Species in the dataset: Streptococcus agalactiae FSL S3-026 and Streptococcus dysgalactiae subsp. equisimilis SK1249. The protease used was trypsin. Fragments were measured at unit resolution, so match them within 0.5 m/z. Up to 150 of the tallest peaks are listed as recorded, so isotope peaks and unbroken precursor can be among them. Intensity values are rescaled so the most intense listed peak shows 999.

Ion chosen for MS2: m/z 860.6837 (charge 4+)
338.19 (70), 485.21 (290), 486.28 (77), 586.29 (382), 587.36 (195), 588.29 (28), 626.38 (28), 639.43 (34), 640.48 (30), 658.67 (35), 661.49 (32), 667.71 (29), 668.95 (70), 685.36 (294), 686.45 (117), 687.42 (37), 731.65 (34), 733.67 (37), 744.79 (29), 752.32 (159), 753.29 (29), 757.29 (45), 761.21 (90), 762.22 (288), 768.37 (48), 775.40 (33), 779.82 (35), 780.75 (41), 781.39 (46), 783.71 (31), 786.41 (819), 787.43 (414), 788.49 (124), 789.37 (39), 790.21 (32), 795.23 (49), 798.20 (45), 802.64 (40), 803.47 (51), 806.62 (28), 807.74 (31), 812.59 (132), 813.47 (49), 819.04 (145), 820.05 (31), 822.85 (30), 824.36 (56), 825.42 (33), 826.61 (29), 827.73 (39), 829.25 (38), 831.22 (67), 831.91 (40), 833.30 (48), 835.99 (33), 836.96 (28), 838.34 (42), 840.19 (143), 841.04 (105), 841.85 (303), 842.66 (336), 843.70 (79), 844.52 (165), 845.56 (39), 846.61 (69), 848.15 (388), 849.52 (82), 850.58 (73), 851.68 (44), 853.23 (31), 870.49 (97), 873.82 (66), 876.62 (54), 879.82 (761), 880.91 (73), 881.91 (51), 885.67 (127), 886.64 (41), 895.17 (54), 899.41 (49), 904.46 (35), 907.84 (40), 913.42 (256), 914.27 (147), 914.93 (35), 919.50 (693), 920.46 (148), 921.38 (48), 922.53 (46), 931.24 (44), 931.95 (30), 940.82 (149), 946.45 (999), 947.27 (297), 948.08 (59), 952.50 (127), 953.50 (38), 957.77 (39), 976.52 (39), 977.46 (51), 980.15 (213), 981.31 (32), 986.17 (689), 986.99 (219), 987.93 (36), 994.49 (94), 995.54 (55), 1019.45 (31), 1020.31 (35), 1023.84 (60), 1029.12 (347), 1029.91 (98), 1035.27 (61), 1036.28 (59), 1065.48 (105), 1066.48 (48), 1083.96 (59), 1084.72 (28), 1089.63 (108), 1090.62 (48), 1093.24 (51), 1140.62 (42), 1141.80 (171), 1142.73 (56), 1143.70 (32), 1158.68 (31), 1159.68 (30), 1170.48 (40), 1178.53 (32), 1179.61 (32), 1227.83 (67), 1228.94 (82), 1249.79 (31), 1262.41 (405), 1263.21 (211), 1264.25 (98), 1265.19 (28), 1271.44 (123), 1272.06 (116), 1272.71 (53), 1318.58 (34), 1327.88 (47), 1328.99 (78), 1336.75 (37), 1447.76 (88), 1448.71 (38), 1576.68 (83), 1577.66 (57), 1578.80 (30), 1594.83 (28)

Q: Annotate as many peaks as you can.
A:
338.19: y2 +YR
485.21: y3 +F
586.29: y4 +T
685.36: y5 +V
786.41: y6 +T
899.41: y7 +I
1158.68: y10 +GDS
762.22: y13++ +HQV
757.29: b7
844.52: b8 +S
849.52: b16++
1141.80: b21++
819.04: b23+++ +GD
1271.44: b24++ +S
848.15: b24+++
885.67: b25+++ +I
986.17: b28+++ +TVT
919.50: b26+++ or y16-H2O++
486.28: y3 iso1
787.43: y6 iso1
845.56: b8 iso1

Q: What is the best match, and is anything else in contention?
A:
- VDDKEVASPSDLQSLLYGHQVGDSITVTFYR (99%)

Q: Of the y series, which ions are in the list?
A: y2, y3, y4, y5, y6, y7, y10 and y13.